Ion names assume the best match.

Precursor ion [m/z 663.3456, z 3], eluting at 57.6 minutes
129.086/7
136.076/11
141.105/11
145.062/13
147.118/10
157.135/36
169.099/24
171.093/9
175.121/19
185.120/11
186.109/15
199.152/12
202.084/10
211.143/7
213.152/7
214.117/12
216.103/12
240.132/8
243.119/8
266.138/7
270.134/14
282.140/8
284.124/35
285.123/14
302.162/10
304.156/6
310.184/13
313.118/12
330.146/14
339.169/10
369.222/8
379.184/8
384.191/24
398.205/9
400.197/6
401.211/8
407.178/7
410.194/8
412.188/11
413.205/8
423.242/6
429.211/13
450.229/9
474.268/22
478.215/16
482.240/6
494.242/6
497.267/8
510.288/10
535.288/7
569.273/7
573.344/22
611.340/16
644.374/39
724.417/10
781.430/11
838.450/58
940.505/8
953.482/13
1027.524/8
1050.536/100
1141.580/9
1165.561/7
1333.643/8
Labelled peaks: 145.062 is b2+ | 169.099 is internal-PA | 175.121 is y1+ | 211.143 is internal-LP | 214.117 is internal-NV | 284.124 is internal-PAD | 304.156 is y2+ | 313.118 is b4-NH3+ | 330.146 is b4+ | 412.188 is b5-NH3+ | 429.211 is b5+ | 474.268 is y4+ | 573.344 is y5+ | 644.374 is y6+ | 781.430 is y7+ | 838.450 is y8+ | 953.482 is y9+ | 1050.536 is y10+ | 1165.561 is y11+ | 1333.643 is y13+
Putative peptide: SGANVILPADPDGHAVGLER (0.99)
Modified residues: none | Elemental formula: C85H138N26O29 | Monoisotopic mass: 1987.0123 Da | Precursor error: +1.3 ppm | Intensity explained: 49% | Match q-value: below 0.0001 | Protein: SteA-like C-terminal domain-containing protein (Cgl1415, Q8NQL9) | Location: 244-263 | Protein's organism: Corynebacterium glutamicum | Observed mass: 1987.015 Da | Residues whose order the peaks leave open: S1-G2, A3-N4, P8-A9, G17-L18

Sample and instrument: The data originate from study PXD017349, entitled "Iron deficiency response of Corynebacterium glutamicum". Source species: Corynebacterium glutamicum ATCC 13032. Experimental condition: strain: ATCC 13032; genotype: wild type; material: cells; medium: glucose minimal medium; time: late exponential phase; treatment: regular iron; dose: 36 µM iron. Digest: trypsin. The instrument in this experiment was TripleTOF 6600.